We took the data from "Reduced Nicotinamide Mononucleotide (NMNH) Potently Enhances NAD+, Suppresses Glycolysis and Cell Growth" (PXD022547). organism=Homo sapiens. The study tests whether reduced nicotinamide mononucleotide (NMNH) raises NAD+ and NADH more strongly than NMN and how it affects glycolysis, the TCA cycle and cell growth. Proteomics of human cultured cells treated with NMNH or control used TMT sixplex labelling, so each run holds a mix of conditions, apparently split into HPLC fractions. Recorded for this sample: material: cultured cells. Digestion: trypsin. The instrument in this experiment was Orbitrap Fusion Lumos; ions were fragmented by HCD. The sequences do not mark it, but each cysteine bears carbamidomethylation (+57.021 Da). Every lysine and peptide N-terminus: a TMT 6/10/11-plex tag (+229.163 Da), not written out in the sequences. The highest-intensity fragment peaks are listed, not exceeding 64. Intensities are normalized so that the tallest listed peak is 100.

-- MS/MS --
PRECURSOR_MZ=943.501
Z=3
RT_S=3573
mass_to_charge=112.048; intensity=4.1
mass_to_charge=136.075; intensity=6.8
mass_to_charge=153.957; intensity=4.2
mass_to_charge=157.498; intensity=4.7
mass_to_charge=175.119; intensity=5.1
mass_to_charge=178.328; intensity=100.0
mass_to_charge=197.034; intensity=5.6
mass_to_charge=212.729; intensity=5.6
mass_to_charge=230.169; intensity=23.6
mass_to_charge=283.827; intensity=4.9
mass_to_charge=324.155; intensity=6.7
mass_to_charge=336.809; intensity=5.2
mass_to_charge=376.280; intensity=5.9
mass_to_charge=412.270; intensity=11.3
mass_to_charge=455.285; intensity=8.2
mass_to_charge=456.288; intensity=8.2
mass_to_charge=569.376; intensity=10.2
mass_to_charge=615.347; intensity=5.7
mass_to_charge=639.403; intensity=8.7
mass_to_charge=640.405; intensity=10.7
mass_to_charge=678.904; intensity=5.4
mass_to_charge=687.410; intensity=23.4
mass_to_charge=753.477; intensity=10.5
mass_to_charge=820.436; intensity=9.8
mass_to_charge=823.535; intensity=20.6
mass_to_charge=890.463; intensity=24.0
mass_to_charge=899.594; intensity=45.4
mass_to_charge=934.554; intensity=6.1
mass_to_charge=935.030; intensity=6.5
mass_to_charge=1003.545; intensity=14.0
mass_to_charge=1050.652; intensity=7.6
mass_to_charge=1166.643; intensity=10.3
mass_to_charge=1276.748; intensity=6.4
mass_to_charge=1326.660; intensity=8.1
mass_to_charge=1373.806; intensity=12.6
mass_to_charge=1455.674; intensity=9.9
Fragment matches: y1 +R (175.12) | y5 (823.54) | y5(2+) (412.27) | y7 +VQ (1050.65) | y9 +PE (1276.75) | y10 +P (1373.81) | y10(2+) (687.41) | b6 (890.46) | b7 +L (1003.55) | b9 +YC (1326.66) | b10 +E (1455.67) | y6-NH3 (934.55) | y10-NH3(2+) (678.90) | internal EPP (324.16) | immonium Y (136.08) | tag ion (230.17)
Sequence: TLTETDLYCEPPEVQPPPKR (prob. 90%)
Formula: C120[13C]8H204N28[15N]2O39S
Theoretical neutral mass: 2827.4832 Da
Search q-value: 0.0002
Source protein: Plexin-B2 (PLXNB2, O15031)
Protein's organism: Homo sapiens
Order not shown by the fragments: T1-D6, Y8-C9, P12-E13, V14-Q15, P16-K19